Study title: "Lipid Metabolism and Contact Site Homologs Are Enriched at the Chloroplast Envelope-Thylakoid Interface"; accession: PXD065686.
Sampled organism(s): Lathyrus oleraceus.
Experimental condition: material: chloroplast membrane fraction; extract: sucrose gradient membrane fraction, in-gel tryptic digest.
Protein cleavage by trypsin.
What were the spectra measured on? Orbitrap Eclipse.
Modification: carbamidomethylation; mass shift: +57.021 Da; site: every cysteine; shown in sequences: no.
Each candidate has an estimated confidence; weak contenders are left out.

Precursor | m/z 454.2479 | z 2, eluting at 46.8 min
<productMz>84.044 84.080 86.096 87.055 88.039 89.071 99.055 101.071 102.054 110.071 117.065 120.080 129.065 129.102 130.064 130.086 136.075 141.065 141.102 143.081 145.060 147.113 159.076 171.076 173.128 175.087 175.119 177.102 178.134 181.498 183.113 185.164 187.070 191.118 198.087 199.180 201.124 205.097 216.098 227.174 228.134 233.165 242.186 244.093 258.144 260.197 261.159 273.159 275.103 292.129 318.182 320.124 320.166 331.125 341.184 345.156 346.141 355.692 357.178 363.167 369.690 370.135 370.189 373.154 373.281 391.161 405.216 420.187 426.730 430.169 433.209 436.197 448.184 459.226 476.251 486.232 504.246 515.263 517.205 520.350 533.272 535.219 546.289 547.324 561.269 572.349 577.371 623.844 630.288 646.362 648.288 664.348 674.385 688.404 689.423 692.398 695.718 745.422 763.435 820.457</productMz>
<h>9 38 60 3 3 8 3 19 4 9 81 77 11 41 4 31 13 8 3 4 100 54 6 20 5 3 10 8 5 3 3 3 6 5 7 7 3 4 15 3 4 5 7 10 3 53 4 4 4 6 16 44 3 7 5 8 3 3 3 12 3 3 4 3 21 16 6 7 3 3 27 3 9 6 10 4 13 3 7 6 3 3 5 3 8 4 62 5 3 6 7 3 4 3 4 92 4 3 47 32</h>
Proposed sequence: SGADGFIIK
Chance of being right: 0.99
Formula: C41H66N10O13
Calculated monoisotopic mass: 906.4811 Da
Error: +0.2 ppm
Explained intensity: 77%
Protein match: Bifunctional nuclease 1 (KIW84_060171, A0A9D4VYX1)
Measured neutral mass: 906.481 Da
Residues the ladder does not order: none
Explained peaks: y1 at 147.113 | y2 at 260.197 | y3 at 373.281 | y4 at 520.350 | y5 at 577.371 | y6 at 692.398 | y7 at 763.435 | y8 at 820.457 | b2 at 145.060 | b3 at 216.098 | b4 at 331.125 | b6 at 535.219 | y1-18 at 129.102 | y1-17 at 130.086 | y2-18 at 242.186 | y6-18 at 674.385 | y7-18 at 745.422 | b3-18 at 198.087 | b5-18 at 370.135 | b6-18 at 517.205 | b7-18 at 630.288 | a2 at 117.065 | GA-28 internal at 101.071 | GA internal at 129.065 | AD-28 internal at 159.076 | GF-28 internal at 177.102 | AD internal at 187.070 | II-28 internal at 199.180 | GF internal at 205.097 | II internal at 227.174 | FI-28 internal at 233.165 | GAD internal at 244.093 | FI internal at 261.159 | GFI internal at 318.182 | DGF internal at 320.124 | ADGF internal at 391.161 | DGFI internal at 433.209 | immonium K-17 at 84.080 | immonium L/I at 86.096 | immonium D at 88.039 | immonium F at 120.080